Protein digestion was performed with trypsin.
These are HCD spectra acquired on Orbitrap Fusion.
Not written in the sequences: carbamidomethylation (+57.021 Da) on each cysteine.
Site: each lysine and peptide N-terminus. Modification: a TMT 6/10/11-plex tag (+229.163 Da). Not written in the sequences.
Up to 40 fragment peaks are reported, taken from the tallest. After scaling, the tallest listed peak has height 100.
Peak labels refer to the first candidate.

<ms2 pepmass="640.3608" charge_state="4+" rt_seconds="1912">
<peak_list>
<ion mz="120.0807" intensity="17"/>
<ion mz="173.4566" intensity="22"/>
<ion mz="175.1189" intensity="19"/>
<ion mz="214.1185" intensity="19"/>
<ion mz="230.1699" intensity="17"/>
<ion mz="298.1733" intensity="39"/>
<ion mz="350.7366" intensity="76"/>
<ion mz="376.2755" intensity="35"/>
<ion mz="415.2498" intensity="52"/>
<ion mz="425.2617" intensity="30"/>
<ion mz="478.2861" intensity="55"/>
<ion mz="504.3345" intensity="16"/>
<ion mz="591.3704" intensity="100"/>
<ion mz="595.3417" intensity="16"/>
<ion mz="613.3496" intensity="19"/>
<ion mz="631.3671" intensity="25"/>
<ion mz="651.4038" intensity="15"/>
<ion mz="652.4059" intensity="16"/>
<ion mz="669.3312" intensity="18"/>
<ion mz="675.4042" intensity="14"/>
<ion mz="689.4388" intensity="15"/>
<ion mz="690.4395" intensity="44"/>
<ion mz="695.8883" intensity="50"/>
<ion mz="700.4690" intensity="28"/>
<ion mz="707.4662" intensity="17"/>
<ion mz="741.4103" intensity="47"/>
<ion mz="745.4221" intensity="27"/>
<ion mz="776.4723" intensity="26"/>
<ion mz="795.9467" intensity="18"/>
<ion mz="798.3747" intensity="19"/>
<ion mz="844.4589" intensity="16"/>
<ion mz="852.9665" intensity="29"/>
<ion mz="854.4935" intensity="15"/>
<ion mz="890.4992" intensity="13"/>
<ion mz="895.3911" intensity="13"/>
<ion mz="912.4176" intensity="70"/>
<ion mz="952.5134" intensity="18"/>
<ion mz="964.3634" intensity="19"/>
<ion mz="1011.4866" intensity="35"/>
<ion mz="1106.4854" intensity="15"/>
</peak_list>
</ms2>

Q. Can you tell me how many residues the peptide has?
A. It contains 18 residues.

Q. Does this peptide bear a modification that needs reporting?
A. No, nothing to report.

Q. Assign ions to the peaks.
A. 175.12 y(1)+ +R, 700.47 y(4)+ +PAK, 350.74 y(4)++, 631.37 y(8)++, 695.89 y(9)++ +E, 745.42 y(10)++ +V, 795.95 y(11)++ +T, 852.97 y(12)++ +N, 415.25 b(2)+ +AN, 613.35 b(4)+ +PT, 741.41 b(5)+ +Q, 854.49 b(6)+ +L, 844.46 y(12)-NH3++, 595.34 b(4)-H2O+, 120.08 imm(F), 230.17 tag ion

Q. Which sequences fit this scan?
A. ANPTQLNTVEFLWDPAKR
Chance of being right: 99%
Next best: none close

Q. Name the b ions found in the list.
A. b2, b4, b5 and b6.

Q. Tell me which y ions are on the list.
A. y1, y4, y8, y9, y10, y11 and y12.